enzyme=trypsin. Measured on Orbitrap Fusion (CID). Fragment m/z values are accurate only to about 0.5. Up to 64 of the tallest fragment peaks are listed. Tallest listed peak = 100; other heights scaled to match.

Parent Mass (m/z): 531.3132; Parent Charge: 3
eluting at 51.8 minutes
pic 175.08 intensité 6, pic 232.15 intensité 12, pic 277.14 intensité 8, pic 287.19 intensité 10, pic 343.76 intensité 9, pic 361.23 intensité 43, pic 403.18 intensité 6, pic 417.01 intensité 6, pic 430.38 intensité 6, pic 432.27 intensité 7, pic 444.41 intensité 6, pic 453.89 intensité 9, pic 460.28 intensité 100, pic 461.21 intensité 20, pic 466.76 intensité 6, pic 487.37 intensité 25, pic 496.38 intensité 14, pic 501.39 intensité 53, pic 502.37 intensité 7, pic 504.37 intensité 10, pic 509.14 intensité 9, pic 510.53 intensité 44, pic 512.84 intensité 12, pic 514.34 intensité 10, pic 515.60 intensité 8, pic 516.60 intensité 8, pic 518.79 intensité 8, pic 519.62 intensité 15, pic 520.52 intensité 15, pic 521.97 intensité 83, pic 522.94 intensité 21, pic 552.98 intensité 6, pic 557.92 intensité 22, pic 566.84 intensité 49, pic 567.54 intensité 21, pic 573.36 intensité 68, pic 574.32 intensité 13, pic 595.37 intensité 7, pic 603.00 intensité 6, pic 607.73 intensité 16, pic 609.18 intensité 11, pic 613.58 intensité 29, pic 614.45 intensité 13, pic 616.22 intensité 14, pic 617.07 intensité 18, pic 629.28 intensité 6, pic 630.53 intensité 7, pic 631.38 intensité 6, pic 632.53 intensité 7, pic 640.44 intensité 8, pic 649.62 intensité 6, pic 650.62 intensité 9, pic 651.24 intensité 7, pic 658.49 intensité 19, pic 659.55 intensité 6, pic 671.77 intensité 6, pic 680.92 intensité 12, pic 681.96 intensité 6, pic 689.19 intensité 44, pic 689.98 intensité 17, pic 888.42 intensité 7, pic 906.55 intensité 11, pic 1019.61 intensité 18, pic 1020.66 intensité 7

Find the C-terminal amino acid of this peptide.
R, arginine.

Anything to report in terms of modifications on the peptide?
Nope.

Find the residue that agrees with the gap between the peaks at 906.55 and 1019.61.
Measured gap 113.06 versus residue mass 113.08: a match to leucine or isoleucine (L/I).

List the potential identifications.
YLLKETGTILVEGR (near certain, 99%)

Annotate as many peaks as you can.
175.08 (y1), 232.15 (y2), 277.14 (b2), 287.19 (y5²⁺), 343.76 (y6²⁺), 361.23 (y3), 403.18 (b7²⁺), 453.89 (b8²⁺), 460.28 (y4), 461.21 (y4 isotope), 501.39 (b9-H2O²⁺ or b4-NH3), 510.53 (b9²⁺), 557.92 (b10-H2O²⁺), 566.84 (b10²⁺), 573.36 (y5), 574.32 (y5 isotope), 616.22 (b11²⁺), 658.49 (y12²⁺), 680.92 (b12²⁺), 888.42 (b8-H2O), 906.55 (b8), 1019.61 (b9), 1020.66 (b9 isotope)

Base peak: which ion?
The ion at m/z 460.28 is y4, corresponding to the last 4 residues (VEGR), charge 1+.

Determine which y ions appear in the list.
y1, y2, y3, y4, y5, y6 and y12.

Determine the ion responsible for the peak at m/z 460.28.
Identity of m/z 460.28: y4 - the last 4 residues (VEGR), charge 1+.

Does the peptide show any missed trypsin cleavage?
1, after K4.